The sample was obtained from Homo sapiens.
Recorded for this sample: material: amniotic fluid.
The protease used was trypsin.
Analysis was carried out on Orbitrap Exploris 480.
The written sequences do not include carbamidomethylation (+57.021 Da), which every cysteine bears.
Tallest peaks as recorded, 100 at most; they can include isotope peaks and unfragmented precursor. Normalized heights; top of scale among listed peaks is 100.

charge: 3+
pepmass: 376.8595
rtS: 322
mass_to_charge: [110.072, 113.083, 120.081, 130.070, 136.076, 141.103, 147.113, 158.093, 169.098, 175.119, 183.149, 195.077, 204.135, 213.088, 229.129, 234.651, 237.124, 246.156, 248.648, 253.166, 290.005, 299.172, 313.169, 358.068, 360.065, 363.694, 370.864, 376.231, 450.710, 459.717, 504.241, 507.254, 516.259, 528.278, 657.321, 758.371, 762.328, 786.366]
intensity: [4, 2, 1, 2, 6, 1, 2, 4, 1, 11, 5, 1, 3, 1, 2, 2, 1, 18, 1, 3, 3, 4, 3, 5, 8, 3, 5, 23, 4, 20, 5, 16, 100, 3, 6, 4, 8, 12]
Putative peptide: PLREEEEAR - almost certain, 99%
Formula: C46H77N15O18 | Theoretical neutral mass: 1127.5571 Da | Precursor error: -0.4 ppm | Share of listed intensity explained: 66% | Protein: Isthmin-2 (ISM2, Q6H9L7) | Organism: Homo sapiens | Order not fixed by the main ion series: none
Ions assigned: 158.093 y1-NH3, 175.119 y1, 183.149 a2, 229.129 y2-NH3, 246.156 y2, 248.648 b4++, 313.169 b5++, 450.710 y7-H2O++, 459.717 y7++, 504.241 y4, 507.254 y8-H2O++, 516.259 y8++, 528.278 internal-LREE, 762.328 y6